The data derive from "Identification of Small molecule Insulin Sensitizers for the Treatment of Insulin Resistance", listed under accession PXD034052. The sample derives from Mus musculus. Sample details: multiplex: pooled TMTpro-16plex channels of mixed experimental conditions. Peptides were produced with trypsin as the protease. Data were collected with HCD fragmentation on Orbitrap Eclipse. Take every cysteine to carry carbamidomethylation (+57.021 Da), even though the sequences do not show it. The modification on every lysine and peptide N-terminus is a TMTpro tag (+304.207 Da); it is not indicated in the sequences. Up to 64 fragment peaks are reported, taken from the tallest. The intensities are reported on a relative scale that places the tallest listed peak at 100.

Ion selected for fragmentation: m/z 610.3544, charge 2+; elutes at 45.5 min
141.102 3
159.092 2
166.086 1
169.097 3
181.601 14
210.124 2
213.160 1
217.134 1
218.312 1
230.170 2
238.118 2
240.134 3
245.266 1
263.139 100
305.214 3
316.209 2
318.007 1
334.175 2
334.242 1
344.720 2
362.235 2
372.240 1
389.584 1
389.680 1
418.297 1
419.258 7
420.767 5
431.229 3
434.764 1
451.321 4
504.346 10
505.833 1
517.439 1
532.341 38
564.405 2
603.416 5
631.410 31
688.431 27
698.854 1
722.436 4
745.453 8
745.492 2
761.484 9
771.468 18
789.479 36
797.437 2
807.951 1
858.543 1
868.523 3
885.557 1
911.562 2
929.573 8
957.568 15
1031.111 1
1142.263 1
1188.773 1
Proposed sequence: GGLVGTPAPF [confident, 99%]
Mods: only the fixed ones; Elemental formula: C51[13C]7H91N11[15N]2O15; Explained intensity: 81%; Precursor neutral mass: 1218.694 Da; Termini: one end was not made by the enzyme
What each peak is: [(141.102, "int. PA-CO"), (166.086, "y1"), (169.097, "int. PA"), (213.160, "int. LV"), (263.139, "y2"), (305.214, "whole tag"), (334.175, "y3"), (334.242, "a1"), (362.235, "b1"), (419.258, "b2"), (431.229, "y4"), (504.346, "a3"), (532.341, "b3"), (603.416, "a4"), (631.410, "b4"), (688.431, "b5"), (761.484, "a6"), (771.468, "b6-H2O"), (789.479, "b6"), (868.523, "b7-H2O"), (929.573, "a8"), (957.568, "b8")]